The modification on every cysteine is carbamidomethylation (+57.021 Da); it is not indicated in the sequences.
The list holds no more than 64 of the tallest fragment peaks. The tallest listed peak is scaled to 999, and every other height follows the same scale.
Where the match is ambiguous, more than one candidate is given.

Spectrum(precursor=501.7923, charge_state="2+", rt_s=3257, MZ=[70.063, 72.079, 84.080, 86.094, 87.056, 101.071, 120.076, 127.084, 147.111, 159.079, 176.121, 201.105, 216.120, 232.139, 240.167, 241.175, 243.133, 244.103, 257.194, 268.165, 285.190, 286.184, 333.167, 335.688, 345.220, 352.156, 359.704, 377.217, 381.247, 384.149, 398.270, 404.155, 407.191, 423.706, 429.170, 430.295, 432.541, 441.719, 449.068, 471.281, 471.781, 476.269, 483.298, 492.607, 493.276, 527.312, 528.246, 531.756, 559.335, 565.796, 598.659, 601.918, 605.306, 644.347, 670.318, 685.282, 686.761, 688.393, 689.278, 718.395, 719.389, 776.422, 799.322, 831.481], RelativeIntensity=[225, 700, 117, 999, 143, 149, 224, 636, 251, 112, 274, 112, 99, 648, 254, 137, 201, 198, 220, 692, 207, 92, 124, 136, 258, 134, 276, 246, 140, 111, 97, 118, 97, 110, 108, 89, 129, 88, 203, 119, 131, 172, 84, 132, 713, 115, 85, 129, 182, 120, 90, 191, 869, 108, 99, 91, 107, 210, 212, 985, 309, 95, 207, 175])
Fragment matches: 86.094 imm. L/I, 232.139 y(2), 243.133 int(LE), 257.194 a(2), 268.165 b(2)-17, 285.190 b(2), 345.220 y(3), 359.704 y(6)^2, 377.217 b(6)-18^2, 381.247 b(3)-17, 398.270 b(3), 476.269 y(4), 493.276 precursor-17^2, 527.312 b(4), 605.306 y(5), 718.395 y(6), 831.481 y(7)
Sequence: K(+43.01)LLEMIGR - highly likely
PTMs: carbamylation on K1 | Calculated monoisotopic mass: 1001.5692 Da | Precursor mass error: +0.9 ppm | Matched intensity: 47% | Backbone bonds with an ion: 6 of 7 | Residues the ladder does not order: G7-R8

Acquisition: Species: Morus alba. Sample conditions: material: suspension culture cells; extract: total protein, phenol extraction, tryptic digest. Proteins were subjected to digestion with trypsin. Which instrument and fragmentation? 6550 iFunnel Q-TOF LC/MS and CID.